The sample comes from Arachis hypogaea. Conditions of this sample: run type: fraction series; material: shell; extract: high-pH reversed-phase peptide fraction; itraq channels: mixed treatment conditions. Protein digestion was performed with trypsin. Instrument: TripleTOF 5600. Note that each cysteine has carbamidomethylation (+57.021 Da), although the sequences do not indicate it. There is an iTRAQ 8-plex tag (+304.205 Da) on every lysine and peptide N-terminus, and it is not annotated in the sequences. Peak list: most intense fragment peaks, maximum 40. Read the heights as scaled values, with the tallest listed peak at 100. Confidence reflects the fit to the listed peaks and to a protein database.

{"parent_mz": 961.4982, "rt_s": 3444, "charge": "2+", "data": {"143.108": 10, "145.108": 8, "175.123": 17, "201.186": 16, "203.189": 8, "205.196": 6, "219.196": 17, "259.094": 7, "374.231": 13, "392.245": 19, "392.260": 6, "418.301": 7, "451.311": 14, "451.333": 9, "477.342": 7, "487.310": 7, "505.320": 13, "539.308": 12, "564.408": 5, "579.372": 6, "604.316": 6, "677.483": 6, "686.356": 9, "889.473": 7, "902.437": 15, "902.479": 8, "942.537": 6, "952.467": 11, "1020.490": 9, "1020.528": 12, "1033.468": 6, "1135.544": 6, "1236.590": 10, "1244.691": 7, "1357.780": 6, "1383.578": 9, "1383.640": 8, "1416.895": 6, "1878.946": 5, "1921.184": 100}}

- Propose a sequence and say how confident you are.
  SFFTDMLATLSNDR (firm)

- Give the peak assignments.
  {"392.245": "b1", "539.308": "b2", "604.316": "y5", "889.473": "y8", "952.467": "parent-H2O++", "1020.528": "y9", "1135.544": "y10", "1236.590": "y11", "1383.640": "y12"}

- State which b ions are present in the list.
  b1 and b2.